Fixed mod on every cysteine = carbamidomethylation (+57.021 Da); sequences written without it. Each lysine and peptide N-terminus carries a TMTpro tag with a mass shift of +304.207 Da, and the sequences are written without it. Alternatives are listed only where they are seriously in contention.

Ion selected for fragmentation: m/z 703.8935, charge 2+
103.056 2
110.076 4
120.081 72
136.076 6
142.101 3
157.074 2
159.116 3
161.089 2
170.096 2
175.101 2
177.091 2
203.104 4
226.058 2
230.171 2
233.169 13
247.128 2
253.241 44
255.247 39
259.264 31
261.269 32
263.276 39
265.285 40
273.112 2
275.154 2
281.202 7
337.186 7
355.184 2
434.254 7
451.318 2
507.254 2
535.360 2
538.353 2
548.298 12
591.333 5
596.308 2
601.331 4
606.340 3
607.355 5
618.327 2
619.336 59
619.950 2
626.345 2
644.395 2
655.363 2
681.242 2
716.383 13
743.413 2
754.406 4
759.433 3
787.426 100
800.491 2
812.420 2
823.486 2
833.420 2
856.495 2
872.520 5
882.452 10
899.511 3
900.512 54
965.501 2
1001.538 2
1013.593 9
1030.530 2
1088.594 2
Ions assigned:
120.08 → F immonium
247.13 → y2
434.25 → b1
548.30 → b2
601.33 → b3-H2O
619.34 → b3
716.38 → b4
759.43 → a5
787.43 → b5
900.51 → b6
1013.59 → b7
Best match: ENAPAIIFID
Confidence in the match: very high, 99%
Mods: only the fixed ones | Error: -3.8 ppm | Matched intensity: 47% | Bond coverage: 8 of 9 | Measured neutral mass: 1405.772 Da | Cleavage: one end was not made by the enzyme | Order not shown by the fragments: I9-D10

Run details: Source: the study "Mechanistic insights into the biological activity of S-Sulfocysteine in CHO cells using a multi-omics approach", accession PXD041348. Species sampled: Cricetulus griseus. Experimental condition: run type: fraction series; strain: CHO-K1 GS; material: cells; extract: tryptic peptides, high pH reversed-phase fraction; fraction: fraction 2. Protease for the digest: trypsin. Run on timsTOF Pro.